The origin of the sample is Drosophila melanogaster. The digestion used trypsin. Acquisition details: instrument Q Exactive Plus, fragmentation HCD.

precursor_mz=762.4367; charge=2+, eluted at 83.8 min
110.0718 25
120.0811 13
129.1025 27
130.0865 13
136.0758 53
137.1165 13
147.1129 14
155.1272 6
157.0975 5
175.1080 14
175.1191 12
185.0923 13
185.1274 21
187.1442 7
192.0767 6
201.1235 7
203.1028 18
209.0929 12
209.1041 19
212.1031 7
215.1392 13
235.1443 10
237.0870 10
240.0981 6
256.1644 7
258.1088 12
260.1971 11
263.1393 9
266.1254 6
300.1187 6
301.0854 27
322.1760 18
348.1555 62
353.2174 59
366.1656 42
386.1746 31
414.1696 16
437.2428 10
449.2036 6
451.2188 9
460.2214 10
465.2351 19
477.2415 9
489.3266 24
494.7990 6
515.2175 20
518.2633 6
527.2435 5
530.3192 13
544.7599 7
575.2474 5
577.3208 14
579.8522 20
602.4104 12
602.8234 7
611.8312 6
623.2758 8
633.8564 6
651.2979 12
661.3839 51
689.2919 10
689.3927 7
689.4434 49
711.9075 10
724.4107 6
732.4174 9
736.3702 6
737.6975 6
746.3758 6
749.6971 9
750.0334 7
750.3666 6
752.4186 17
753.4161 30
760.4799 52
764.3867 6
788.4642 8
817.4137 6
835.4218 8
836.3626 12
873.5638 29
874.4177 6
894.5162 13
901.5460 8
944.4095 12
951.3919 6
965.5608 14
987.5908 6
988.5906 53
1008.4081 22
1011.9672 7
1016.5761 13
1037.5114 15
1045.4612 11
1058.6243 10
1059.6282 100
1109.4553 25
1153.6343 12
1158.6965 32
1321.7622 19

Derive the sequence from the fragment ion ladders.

The precursor has m/z 762.4367 and charge 2+, which gives a neutral mass of 1522.859 Da.

y fragments, read from the C-terminus, starting with one water and one proton (19.018):
y1 185.1274: +166.1096 = R(+10.01)
y2 256.1644: +71.0370 = A
y3 353.2174: +97.0530 = P
y4 489.3266: +136.1092 = K(+8.01)
y5 602.4104: +113.0838 = L/I
y6 689.4434: +87.0330 = S
y7 760.4799: +71.0365 = A
y8 873.5638: +113.0839 = L/I
y9 988.5906: +115.0268 = D
y10 1059.6282: +71.0376 = A
y11 1158.6965: +99.0683 = V
y12 1321.7622: +163.0657 = Y
Subtracting the last y ion from MH+: 202.10 = perhaps T + T

b ions: N-terminus first, starting mass one proton (1.007):
b2 203.1028: +202.0955 = perhaps A + M, or T + T (order unknown)
b3 366.1656: +163.0628 = Y
b4 465.2351: +99.0695 = V
b(n) 651.2979: +186.0628 = perhaps W, or A + D, or E + G (order unknown)
b(n) 764.3867: +113.0888 = L/I
b(n) 835.4218: +71.0351 = A

What the steps support is <gap 202.0955>YVADLASLK(+8)PAR(+10); they leave the rest open. Mass does not tell L from I, so L stands for either.

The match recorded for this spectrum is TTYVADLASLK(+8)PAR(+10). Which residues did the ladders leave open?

TT weighs 202.095, for the gap of 202.0955.
Peptide mass: 1522.847 Da (calculated).

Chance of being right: 0.99
Peak assignments:
136.0758,immonium Y
175.1080,a2
185.0923,b2-H2O
185.1274,y1
201.1235,int(SL)
203.1028,b2
235.1443,int(YV-CO)
256.1644,y2
263.1393,int(YV)
348.1555,b3-H2O
353.2174,y3
366.1656,b3
437.2428,a4
449.2036,int(YVAD)
465.2351,b4
489.3266,y4
494.7990,y9++
518.2633,b5-H2O
530.3192,y10++
577.3208,b11-H2O++
579.8522,y11++
602.4104,y5
651.2979,b6
661.3839,y12++
689.4434,y6
711.9075,y13++
746.3758,b7-H2O
760.4799,y7
764.3867,b7
817.4137,b8-H2O
835.4218,b8
873.5638,y8
988.5906,y9
1059.6282,y10
1153.6343,b11-H2O
1158.6965,y11
1321.7622,y12